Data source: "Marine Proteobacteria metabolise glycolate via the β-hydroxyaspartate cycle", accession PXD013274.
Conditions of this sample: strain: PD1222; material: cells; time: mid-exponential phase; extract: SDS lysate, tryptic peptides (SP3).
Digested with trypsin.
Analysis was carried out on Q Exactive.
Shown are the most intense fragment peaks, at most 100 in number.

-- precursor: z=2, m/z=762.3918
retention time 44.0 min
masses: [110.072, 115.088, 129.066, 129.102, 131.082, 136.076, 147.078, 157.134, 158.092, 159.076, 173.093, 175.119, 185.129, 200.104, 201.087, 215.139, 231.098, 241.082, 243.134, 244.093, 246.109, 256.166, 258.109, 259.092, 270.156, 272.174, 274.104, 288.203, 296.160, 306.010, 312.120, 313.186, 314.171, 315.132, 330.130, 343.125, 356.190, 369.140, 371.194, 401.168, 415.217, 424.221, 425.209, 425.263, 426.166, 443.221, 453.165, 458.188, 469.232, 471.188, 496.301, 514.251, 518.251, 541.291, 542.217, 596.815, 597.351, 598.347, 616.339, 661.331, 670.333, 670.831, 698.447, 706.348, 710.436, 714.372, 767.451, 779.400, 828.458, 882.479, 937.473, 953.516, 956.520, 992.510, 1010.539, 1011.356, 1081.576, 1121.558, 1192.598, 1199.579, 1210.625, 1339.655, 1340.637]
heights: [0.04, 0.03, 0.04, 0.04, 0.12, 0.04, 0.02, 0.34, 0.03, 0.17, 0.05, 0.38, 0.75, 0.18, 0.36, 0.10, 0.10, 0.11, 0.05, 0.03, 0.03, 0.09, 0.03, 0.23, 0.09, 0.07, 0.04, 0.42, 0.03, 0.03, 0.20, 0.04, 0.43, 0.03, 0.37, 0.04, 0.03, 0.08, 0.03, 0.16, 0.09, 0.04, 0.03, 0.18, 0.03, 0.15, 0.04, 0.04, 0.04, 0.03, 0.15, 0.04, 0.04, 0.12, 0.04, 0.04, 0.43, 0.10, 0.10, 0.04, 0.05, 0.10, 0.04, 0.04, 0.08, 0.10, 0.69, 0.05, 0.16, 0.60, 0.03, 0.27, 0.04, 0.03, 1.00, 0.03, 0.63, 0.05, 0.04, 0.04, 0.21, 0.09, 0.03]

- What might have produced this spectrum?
  LAEEAGADGITAHLR
Confidence: secure, 99%

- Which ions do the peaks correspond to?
  y1 +R 175.119; y2 +L 288.203; y3 +H 425.263; y4 +A 496.301; y5 +T 597.351; y6 +I 710.436; y7 +G 767.451; y8 +D 882.479; y9 +A 953.516; y10 +G 1010.539; y11 +A 1081.576; y11++ 541.291; y12 +E 1210.625; y13 +E 1339.655; y13++ 670.333; b2 +LA 185.129; b3 +E 314.171; b5 +EA 514.251; y1-NH3 158.092; y12-H2O 1192.598; y13-H2O++ 661.331; b3-H2O 296.160; a2 157.134; int(AG) 129.066; int(TA) 173.093; int(AGA) 200.104; int(AE) 201.087; int(IT) 215.139; int(EE-CO) 231.098; int(EE-H2O) 241.082; int(GAD) 244.093; int(EAG) 258.109; int(EE) 259.092; int(AEE-H2O) 312.120; int(AGAD) 315.132; int(AEE) 330.130; int(AEEA) 401.168; imm H 110.072